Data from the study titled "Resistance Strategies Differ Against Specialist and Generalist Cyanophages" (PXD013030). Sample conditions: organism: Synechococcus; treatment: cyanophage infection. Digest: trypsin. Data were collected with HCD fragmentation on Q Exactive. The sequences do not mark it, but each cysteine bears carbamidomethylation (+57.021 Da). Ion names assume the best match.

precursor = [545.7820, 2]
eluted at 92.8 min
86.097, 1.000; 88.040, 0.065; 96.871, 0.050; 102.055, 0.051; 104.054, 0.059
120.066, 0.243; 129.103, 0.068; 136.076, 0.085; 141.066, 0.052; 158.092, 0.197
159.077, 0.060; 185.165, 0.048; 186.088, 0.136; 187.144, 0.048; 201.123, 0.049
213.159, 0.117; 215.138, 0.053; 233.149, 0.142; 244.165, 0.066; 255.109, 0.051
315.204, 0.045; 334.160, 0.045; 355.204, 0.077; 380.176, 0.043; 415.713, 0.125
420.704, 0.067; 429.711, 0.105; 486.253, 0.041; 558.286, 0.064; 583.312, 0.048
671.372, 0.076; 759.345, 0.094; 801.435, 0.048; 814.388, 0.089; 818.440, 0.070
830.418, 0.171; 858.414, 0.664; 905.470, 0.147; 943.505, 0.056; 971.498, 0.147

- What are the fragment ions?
    120.066 y1 +T
  233.149 y2 +I
  159.077 b2 +TG
  759.345 b7
  380.176 b7²⁺
  858.414 b8 +V
  429.711 b8²⁺
  971.498 b9 +I
  486.253 b9²⁺
  102.055 y1-H2O
  215.138 y2-H2O
  141.066 b2-H2O
  420.704 b8-H2O²⁺
  830.418 a8
  943.505 a9
  185.165 internal-VI-CO
  201.123 internal-TV
  213.159 internal-VI
  86.097 Imm-L/I
  88.040 Imm-D
  104.054 Imm-M

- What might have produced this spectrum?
  TGMDRPTVIT
Chance of being right: 0.99

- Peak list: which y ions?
  y1 and y2.

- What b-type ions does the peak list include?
  b2, b7, b8 and b9.